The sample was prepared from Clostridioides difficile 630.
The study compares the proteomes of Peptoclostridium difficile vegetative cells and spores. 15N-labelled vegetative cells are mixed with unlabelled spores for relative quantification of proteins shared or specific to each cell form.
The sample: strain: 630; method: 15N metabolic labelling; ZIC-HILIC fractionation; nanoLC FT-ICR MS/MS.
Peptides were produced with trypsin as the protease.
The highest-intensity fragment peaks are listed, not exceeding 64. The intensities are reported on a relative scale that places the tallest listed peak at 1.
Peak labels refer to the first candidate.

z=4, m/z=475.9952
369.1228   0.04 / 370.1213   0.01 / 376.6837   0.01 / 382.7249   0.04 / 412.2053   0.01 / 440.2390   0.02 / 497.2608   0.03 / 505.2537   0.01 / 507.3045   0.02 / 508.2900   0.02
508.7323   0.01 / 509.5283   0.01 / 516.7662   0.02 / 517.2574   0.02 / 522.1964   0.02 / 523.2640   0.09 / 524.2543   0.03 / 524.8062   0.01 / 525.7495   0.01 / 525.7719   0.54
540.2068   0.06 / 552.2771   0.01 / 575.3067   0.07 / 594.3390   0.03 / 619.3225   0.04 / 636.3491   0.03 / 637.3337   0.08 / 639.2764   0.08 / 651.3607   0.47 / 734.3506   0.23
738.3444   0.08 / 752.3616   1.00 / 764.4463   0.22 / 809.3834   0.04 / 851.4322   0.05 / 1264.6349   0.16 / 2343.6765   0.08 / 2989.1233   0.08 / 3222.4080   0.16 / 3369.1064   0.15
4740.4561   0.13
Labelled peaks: b7^2+ 376.6837, y7^2+ 382.7249, y8^2+ 440.2390, y9^2+ 497.2608, y4 507.3045, b5 508.2900, y10-H2O^2+ 516.7662, y10-NH3^2+ 517.2574, y10^2+ 525.7719, y11^2+ 575.3067, y5 594.3390, b6-H2O 619.3225, b6 637.3337, y6 651.3607, b7-H2O 734.3506, b7 752.3616, y7 764.4463, b8 851.4322, y12 1264.6349
Matches:
- LVHGTEDVGNDIGSGFRK: 99%
Molecular formula: C81H129N25O28
Precursor error: +4.1 ppm
Share of listed intensity explained: 73%
Protein's organism: Clostridioides difficile
Precursor neutral mass: 1899.952 Da